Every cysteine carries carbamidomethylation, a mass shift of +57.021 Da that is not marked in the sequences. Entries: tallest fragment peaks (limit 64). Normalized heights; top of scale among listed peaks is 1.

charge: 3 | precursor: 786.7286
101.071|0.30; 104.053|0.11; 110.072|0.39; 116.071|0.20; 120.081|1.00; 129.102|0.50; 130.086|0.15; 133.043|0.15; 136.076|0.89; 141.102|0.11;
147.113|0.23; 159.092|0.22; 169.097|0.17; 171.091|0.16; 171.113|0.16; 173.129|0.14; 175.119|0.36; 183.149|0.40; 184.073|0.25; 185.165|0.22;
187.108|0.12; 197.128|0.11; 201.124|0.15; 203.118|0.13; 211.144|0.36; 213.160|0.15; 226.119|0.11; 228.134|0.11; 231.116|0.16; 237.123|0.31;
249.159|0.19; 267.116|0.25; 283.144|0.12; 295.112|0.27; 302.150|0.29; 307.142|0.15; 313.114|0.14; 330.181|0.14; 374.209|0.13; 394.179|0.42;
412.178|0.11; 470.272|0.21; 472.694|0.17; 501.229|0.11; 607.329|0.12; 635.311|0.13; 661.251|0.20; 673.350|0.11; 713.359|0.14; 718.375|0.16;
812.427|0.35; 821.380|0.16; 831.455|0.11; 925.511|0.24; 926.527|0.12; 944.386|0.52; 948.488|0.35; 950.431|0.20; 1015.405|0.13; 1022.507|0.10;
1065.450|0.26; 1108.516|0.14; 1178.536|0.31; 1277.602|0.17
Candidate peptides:
1) GAIGGDKNVLVAFTAPWCGHCK (prob. 0.90)
Calculated mass: 2357.1409 Da; Mass error: +9.8 ppm; Matched intensity: 35%; Precursor neutral mass: 2357.164 Da
Identified fragments: imm(F) = 120.08; y7 = 944.39; y1-H2O = 129.10; imm(H) = 110.07; b9 = 812.43; a2 = 101.07; b10 = 925.51; y1 = 147.11; imm(W) = 159.09; y5 = 661.25; y7^2+ = 472.69; y2 = 307.14; imm(C(cam)) = 133.04; y1-NH3 = 130.09; b8 = 713.36; y8 = 1015.41; y4 = 501.23; internal IGG = 228.13

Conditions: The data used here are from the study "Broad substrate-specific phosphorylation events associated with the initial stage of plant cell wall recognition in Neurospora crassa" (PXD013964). Sample: Neurospora crassa. Sample details: strain: FGSC 2489; genotype: wild type; medium: Vogel's salts, pre-grown on 2% sucrose; treatment: glucomannodextrins; dose: 2 mM; time: 2 minute. The protease here was trypsin. The mass spectrometer was Q Exactive.